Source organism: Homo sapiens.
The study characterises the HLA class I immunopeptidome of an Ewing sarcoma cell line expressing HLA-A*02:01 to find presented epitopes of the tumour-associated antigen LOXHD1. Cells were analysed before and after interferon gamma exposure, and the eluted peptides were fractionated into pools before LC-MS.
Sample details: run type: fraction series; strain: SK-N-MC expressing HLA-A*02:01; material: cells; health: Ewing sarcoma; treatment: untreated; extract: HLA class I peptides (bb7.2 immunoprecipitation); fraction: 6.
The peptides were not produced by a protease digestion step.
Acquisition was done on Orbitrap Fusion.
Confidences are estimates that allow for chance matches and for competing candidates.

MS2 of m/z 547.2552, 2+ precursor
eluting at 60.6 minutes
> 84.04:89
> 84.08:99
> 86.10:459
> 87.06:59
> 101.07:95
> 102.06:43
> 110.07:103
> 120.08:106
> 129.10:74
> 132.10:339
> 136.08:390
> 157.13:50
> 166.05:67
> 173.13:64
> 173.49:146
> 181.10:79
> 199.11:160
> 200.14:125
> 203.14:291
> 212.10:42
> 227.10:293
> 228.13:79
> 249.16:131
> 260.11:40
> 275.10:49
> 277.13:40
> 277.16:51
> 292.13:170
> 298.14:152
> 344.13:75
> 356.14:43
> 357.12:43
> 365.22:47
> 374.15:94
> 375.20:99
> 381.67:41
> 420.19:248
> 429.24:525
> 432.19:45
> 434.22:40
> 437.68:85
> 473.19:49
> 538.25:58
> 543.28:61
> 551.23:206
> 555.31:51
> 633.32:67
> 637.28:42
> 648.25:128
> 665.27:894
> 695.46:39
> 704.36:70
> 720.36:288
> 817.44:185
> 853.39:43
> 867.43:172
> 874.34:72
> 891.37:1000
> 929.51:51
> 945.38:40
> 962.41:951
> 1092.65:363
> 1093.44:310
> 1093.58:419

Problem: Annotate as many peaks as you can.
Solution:
| m/z | ion |
|---|---|
| 132.10 | y1 |
| 203.14 | y2 |
| 429.24 | y4 |
| 543.28 | y5 |
| 292.13 | b2 |
| 420.19 | b3 |
| 551.23 | b4 |
| 665.27 | b5 |
| 891.37 | b7 |
| 962.41 | b8 |
| 275.10 | b2-NH3 |
| 648.25 | b5-NH3 |
| 874.34 | b7-NH3 |
| 945.38 | b8-NH3 |
| 637.28 | a5 |
| 538.25 | precursor-H2O++ |
| 199.11 | int(PE-CO) |
| 212.10 | int(NP) |
| 227.10 | int(PE) |
| 260.11 | int(QM) |
| 298.14 | int(PEA) |
| 374.15 | int(QMN) |
| 84.04 | E-H2O immonium |
| 86.10 | L/I immonium |
| 87.06 | N immonium |
| 101.07 | Q immonium |
| 102.06 | E immonium |
| 136.08 | Y immonium |

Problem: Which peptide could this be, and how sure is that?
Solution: YQQMNPEAL (very strong, 99%)

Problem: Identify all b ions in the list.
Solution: b2, b3, b4, b5, b7 and b8.

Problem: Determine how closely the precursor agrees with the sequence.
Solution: Compared with the calculated m/z (547.2528), the error amounts to +4.4 ppm.

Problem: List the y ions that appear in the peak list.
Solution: y1, y2, y4 and y5.

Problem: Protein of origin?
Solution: Transcription factor MafB (MAFB, Q9Y5Q3), residues 92 to 100.